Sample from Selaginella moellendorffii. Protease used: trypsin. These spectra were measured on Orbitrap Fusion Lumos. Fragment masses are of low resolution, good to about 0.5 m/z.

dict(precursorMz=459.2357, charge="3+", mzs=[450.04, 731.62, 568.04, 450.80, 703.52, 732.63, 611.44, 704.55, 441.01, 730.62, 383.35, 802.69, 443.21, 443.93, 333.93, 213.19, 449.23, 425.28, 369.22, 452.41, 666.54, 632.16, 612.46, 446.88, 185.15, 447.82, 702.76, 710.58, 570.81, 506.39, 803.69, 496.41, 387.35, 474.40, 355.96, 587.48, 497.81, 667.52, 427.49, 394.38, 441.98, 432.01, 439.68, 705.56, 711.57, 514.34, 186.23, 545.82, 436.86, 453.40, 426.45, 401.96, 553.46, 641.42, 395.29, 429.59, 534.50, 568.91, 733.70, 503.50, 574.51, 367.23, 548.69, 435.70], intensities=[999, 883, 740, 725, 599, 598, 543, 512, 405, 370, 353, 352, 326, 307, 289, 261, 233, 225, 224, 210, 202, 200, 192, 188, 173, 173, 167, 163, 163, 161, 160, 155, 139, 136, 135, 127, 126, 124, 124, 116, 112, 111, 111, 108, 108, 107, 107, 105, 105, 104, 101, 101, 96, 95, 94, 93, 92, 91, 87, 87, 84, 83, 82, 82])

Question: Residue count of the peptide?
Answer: The peptide is 12 residues long.

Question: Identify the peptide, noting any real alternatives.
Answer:
1. IKPDPDVDAFMK (prob. 99%)

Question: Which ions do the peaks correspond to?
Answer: 333.93 -> b6 2+, 355.96 -> y6 2+, 383.35 -> b7 2+, 425.28 -> y3, 441.01 -> b8 2+, 496.41 -> y4, 568.04 -> y10 2+, 611.44 -> y5, 612.46 -> y5 13C, 632.16 -> y11 2+, 666.54 -> b6, 710.58 -> y6

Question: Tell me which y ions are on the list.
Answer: y3, y4, y5, y6, y10 and y11.